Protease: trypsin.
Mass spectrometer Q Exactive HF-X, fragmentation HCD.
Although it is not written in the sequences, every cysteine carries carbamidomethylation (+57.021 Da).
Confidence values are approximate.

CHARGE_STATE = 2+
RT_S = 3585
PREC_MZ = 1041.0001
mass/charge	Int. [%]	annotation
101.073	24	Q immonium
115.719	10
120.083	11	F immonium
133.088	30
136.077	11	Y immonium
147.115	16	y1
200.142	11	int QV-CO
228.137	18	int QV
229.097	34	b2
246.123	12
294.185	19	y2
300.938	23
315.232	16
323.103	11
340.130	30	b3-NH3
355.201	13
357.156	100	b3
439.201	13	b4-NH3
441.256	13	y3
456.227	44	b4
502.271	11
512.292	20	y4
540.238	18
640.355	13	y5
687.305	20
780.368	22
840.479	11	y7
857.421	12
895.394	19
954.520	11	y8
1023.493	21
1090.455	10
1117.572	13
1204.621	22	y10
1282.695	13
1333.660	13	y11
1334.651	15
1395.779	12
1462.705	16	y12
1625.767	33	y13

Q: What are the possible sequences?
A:
1. NNQVYEESYNSLQAFFK (prob. 0.99)

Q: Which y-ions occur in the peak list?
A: y1, y2, y3, y4, y5, y7, y8, y10, y11, y12 and y13.

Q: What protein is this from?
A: Uncharacterized protein (CNY62_09890, A0A291KI06, Brochothrix thermosphacta), residues 221 to 237.

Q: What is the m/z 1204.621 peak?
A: m/z 1204.621 is y10: the last 10 residues (SYNSLQAFFK), charge 1+.

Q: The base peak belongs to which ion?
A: It is b3 at m/z 357.156: the first 3 residues (NNQ), charge 1+.